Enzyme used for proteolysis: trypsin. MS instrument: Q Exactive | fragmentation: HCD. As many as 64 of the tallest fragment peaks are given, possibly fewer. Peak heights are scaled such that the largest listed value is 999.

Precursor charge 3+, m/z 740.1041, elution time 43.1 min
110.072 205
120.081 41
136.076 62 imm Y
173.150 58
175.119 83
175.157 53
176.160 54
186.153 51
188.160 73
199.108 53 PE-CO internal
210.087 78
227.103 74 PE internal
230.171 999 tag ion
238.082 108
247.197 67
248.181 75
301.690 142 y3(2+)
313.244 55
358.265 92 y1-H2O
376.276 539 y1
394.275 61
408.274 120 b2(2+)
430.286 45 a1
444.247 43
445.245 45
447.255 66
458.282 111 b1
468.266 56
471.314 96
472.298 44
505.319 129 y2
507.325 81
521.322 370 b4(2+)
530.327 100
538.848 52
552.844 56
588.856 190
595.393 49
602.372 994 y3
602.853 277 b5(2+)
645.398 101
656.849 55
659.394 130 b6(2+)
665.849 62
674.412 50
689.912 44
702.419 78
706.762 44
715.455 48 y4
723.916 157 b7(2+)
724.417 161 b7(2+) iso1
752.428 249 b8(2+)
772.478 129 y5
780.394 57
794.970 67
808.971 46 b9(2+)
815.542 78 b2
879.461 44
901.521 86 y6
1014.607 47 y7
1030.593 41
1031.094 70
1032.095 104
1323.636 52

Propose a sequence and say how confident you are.
[TMT6plex]-K[Succinyl]K[TMT6plex]PEYLEGLPEK[TMT6plex]
Probability correct: 90%

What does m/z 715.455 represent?
That's y4 at m/z 715.455, in other words the last 4 residues (LPEK), charge 1+.

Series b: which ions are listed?
b1, b2, b4, b5, b6, b7, b8 and b9.

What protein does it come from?
Glutathione S-transferase Mu 2 (Gstm2, P15626), residues 123 to 134; number of other genes with the same peptide: 1.